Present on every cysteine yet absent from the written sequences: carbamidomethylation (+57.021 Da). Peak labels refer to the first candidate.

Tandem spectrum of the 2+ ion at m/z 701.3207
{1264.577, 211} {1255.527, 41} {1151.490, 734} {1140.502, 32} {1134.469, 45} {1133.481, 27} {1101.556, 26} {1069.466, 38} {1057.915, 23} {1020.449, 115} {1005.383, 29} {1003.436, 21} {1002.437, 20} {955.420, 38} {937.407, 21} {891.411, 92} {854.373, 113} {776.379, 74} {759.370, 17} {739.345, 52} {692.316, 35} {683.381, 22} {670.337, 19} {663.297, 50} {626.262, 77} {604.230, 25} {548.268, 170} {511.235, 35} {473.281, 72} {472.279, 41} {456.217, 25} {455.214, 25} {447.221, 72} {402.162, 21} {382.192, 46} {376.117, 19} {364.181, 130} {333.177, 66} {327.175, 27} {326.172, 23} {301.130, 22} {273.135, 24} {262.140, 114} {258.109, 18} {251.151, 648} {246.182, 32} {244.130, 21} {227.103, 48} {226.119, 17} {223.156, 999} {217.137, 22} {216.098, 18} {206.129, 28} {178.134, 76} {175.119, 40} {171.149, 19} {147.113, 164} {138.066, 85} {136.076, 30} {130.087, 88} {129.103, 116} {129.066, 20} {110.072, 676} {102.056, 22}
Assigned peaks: 147.113 y1 +K; 262.140 y2 +D; 333.177 y3 +A; 447.221 y4 +N; 548.268 y5 +T; 663.297 y6 +D; 776.379 y7 +L; 891.411 y8 +D; 1020.449 y9 +E; 1151.490 y10 +M; 1264.577 y11 +I; 251.151 b2 +HI; 382.192 b3 +M; 511.235 b4 +E; 626.262 b5 +D; 739.345 b6 +L; 854.373 b7 +D; 955.420 b8 +T; 1069.466 b9 +N; 1140.502 b10 +A; 1255.527 b11 +D; 129.103 y1-H2O; 130.087 y1-NH3; 244.130 y2-H2O; 1002.437 y9-H2O; 1133.481 y10-H2O; 1134.469 y10-NH3; 364.181 b3-H2O; 937.407 b8-H2O; 223.156 a2; 692.316 precursor-H2O++; 216.098 internal-TN; 376.117 internal-MED; 402.162 internal-DTNA; 102.056 immonium E; 110.072 immonium H; 1003.436 y9-H2O isotope
Assignment: HIMEDLDTNADK, probability 99%
Mods: none | Chemical formula: C57H92N16O23S | Calculated mass: 1400.6242 Da | Cleavages seen: 11 of 11 | Protein match: Protein S100-A9 (S100A9, P06702) | Location: 61-72 | Organism: Homo sapiens

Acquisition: Sample species: Homo sapiens. Sample details: material: saliva; clinical group: healthy; fraction: 2. Fragmentation mode: HCD.